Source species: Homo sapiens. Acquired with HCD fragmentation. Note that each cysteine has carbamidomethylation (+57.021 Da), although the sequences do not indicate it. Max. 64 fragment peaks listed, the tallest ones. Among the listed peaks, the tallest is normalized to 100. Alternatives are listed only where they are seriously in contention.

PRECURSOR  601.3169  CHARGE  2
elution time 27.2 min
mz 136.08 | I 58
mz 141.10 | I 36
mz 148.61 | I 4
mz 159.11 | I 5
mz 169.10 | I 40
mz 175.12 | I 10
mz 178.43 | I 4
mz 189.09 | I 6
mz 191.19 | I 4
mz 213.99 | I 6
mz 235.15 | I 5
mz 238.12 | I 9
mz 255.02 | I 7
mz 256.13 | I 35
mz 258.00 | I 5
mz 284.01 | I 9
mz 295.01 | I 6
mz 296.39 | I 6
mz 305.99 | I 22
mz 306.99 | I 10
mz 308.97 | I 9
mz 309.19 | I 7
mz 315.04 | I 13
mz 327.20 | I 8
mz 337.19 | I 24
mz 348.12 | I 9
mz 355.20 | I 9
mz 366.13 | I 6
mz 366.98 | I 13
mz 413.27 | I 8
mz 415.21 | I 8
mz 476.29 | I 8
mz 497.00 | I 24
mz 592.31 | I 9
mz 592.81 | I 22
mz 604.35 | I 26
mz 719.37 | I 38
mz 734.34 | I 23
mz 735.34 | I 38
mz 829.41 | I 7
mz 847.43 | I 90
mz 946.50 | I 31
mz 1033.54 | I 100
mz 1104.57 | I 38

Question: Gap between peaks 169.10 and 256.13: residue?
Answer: It works out to 87.03, which fits serine (S) (residue mass 87.03).

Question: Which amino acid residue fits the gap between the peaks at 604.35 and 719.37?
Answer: Difference 115.02, in line with aspartate (D) (residue mass 115.03).

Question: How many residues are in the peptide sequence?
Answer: Residue count: 11.

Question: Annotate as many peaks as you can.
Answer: 175.12: y1 | 476.29: y4 | 604.35: y5 | 719.37: y6 | 847.43: y7 | 946.50: y8 | 1033.54: y9 | 1104.57: y10 | 169.10: b2 | 256.13: b3 | 355.20: b4 | 415.21: y7-H2O^2 | 238.12: b3-H2O | 337.19: b4-H2O | 141.10: a2 | 327.20: a4 | 592.31: precursor-H2O^2

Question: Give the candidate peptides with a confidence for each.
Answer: PASVQDQTTVR (99%)

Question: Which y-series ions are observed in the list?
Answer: y1, y4, y5, y6, y7, y8, y9 and y10.

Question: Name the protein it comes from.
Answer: RalBP1-associated Eps domain-containing protein 1 (REPS1, Q96D71), residues 247 to 257.

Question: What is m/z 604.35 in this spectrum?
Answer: Identity of m/z 604.35: y5 - the last 5 residues (QTTVR), charge 1+.

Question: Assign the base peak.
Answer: At m/z 1033.54 the ion is y9, which denotes the last 9 residues (SVQDQTTVR), charge 1+.